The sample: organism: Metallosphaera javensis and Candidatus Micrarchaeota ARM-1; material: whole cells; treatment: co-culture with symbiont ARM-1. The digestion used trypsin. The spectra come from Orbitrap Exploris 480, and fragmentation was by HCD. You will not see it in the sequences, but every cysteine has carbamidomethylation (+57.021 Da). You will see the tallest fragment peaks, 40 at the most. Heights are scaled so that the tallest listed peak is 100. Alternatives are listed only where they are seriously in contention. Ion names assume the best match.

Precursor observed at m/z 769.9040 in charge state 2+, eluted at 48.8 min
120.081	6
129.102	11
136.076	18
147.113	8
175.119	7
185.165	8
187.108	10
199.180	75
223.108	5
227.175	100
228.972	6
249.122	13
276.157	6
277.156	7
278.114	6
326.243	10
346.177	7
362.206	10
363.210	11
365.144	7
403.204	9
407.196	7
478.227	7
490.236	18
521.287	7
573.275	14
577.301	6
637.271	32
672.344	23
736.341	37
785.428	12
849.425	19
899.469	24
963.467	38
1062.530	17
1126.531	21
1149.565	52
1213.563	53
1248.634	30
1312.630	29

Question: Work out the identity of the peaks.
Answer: y(1) (175.119); y(4) (403.204); y(5) (490.236); y(6) (637.271); y(7) (736.341); y(8) (849.425); y(9) (963.467); y(10) (1126.531); y(11) (1213.563); y(12) (1312.630); b(2) (227.175); b(3) (326.243); y(6)-CH4SO (573.275); y(7)-CH4SO (672.344); y(8)-CH4SO (785.428); y(9)-CH4SO (899.469); y(10)-CH4SO (1062.530); y(11)-CH4SO (1149.565); y(12)-CH4SO (1248.634); a(2) (199.180); int VS (187.108); int YN (278.114); int SYN (365.144); int SYNL (478.227); imm Y (136.076)

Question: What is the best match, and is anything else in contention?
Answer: ILVSYNLVM[+15.9949]SGNGR (confidence 99%)